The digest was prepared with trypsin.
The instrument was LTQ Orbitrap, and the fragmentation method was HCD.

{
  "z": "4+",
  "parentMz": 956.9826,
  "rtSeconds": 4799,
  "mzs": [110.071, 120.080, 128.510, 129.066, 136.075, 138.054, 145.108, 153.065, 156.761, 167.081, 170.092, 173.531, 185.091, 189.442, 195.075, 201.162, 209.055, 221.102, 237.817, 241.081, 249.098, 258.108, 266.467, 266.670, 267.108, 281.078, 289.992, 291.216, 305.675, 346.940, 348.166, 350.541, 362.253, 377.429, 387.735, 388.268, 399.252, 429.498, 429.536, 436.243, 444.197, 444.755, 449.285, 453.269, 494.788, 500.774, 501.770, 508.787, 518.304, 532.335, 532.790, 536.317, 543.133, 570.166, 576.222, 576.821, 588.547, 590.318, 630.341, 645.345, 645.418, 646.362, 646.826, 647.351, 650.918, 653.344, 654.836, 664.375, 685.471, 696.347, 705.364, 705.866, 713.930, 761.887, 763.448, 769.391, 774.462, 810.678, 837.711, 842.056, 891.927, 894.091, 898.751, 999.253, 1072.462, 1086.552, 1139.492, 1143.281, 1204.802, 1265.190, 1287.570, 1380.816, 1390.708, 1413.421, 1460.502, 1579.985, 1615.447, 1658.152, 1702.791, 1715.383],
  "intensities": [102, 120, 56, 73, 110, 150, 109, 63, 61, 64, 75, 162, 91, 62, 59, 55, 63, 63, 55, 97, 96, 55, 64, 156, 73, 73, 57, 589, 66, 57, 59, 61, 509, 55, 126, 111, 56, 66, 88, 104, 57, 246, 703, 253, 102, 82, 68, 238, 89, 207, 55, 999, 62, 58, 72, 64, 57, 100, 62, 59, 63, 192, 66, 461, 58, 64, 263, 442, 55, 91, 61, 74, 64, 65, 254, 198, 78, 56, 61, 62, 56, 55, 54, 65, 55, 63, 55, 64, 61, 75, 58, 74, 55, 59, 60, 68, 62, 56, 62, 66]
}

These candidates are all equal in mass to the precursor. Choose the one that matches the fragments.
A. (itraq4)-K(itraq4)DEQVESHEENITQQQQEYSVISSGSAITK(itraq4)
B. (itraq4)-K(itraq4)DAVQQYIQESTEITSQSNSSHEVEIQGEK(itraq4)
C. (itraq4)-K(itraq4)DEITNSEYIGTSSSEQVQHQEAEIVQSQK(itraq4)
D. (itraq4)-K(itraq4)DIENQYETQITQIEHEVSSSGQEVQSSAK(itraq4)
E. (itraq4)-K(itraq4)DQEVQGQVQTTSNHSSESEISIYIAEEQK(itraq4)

D = (itraq4)-K(itraq4)DIENQYETQITQIEHEVSSSGQEVQSSAK(itraq4).

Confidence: 0.99
Identified fragments: y1 +K(itraq4) at 291.216 | y2 +A at 362.253 | y3 +S at 449.285 | y4 +S at 536.317 | y5 +Q at 664.375 | y6 +V at 763.448 | b2 +(itraq4)-K(itraq4)D at 532.335 | b2 2+ at 266.670 | b3 +I at 645.418 | b4 +E at 774.462 | b4 2+ at 387.735 | b5 2+ +N at 444.755 | b6 2+ +Q at 508.787 | b7 2+ +Y at 590.318 | b8 2+ +E at 654.836 | b9 2+ +T at 705.364 | b10 2+ +Q at 769.391 | y4-H2O at 518.304 | y5-H2O at 646.362 | y5-NH3 at 647.351 | y8-H2O 2+ at 501.770 | b5-NH3 2+ at 436.243 | int EH-H2O at 249.098 | int QE at 258.108 | int EH at 267.108 | immonium H at 110.071 | immonium Y at 136.075 | tag ion at 145.108 | b9 2+ isotope at 705.866